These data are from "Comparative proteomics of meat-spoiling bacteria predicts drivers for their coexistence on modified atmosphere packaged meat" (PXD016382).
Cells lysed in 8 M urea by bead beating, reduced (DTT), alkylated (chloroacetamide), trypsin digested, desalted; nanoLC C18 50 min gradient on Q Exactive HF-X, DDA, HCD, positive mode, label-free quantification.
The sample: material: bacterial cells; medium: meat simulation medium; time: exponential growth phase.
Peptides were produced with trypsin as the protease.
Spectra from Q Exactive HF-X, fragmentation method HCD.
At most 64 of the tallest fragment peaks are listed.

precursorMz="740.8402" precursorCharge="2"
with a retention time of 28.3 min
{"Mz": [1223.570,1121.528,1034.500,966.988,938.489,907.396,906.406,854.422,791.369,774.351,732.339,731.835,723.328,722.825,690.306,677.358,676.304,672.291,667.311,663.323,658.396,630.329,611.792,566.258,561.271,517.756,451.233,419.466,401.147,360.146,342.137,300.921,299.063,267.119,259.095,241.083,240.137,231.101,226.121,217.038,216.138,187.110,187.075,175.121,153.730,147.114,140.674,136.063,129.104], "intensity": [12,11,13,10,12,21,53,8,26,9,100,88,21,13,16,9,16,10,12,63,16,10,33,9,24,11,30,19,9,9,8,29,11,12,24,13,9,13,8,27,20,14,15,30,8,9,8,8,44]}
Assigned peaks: y1 = 175.121; y3 = 451.233; y4 = 566.258; y5 = 663.323; y6 = 791.369; y7 = 906.406; y8 = 1034.500; y8++ = 517.756; y9 = 1121.528; y9++ = 561.271; y10++ = 611.792; y11++ = 676.304; b2 = 259.095; b3 = 360.146; b6 = 690.306; y6-NH3 = 774.351; y11-H2O++ = 667.311; b2-H2O = 241.083; b3-H2O = 342.137; b6-H2O = 672.291; a2 = 231.101; prec-H2O++ = 731.835; prec-NH3++ = 732.339; internal SK = 216.138; internal QP = 226.121
Interpretation: EETSKDQPDFER
Match confidence: near certain, 99%
Modifications: none; Error: +12.2 ppm; Share of listed intensity explained: 65%; Bonds covered: 10 of 11; From protein: Probable nitronate monooxygenase (fabK, A0A2R8A060); Taxon: Carnobacterium divergens